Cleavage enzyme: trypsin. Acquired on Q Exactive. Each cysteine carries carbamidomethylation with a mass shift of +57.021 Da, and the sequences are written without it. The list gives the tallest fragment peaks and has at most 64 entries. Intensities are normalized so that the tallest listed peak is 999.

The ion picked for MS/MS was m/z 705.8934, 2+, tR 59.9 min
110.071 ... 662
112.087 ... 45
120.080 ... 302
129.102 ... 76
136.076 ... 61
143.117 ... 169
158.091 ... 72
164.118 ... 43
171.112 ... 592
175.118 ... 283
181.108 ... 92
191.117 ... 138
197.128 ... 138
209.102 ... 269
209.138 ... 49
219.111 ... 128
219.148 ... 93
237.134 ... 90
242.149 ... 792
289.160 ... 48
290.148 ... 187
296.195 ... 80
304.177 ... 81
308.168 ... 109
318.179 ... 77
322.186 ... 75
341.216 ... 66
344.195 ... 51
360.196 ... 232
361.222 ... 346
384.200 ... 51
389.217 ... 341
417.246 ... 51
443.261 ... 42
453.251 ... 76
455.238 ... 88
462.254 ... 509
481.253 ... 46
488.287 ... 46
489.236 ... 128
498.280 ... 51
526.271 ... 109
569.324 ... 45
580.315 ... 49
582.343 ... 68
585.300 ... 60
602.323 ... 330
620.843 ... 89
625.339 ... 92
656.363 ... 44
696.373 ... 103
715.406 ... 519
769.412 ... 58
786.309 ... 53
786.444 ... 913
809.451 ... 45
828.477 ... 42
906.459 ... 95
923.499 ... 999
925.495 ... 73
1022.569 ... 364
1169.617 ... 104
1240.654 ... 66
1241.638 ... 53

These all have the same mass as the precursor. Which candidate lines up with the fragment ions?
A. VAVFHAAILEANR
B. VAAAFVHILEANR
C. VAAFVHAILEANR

Best fit: C

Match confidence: 0.99
Peak annotations: immonium H (110.071), immonium R-NH3 (112.087), immonium F (120.080), a(2) (143.117), y(1)-NH3 (158.091), b(2) (171.112), y(1) (175.118), internal HA-CO (181.108), internal AF-CO (191.117), internal HA (209.102), internal VH-CO (209.138), internal AF (219.111), internal VH (237.134), b(3) (242.149), y(2) (289.160), internal AAF (290.148), internal VHA (308.168), internal AFV (318.179), internal HAI (322.186), y(3) (360.196), a(4) (361.222), internal FVH (384.200), b(4) (389.217), y(8)-H2O²⁺ (453.251), internal AFVH (455.238), y(8)²⁺ (462.254), b(5) (488.287), y(4) (489.236), y(5)-NH3 (585.300), y(5) (602.323), y(11)²⁺ (620.843), b(6) (625.339), y(12)²⁺ (656.363), b(7) (696.373), y(6) (715.406), y(7)-NH3 (769.412), y(7) (786.444), y(8) (923.499), y(9) (1022.569)